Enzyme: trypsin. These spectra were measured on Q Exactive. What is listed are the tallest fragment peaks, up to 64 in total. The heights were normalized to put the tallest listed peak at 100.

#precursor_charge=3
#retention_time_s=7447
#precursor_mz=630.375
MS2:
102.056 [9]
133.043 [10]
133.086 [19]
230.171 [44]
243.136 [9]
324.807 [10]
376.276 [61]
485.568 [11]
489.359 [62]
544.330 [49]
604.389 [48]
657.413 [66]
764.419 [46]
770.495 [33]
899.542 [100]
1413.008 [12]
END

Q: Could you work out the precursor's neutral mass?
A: The m/z less the proton mass (1.00728), all multiplied by 3, is 1888.103 Da.

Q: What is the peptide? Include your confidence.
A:
1) (tmt)-VQSLLELIC(cam)DLK(tmt) (very strong)

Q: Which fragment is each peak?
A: 102.056 [E immonium], 133.043 [C(cam) immonium], 230.171 [tag ion], 243.136 [int LE], 376.276 [y1], 489.359 [y2], 544.330 [b3], 604.389 [y3], 657.413 [b4], 764.419 [y4], 770.495 [b5], 899.542 [b6]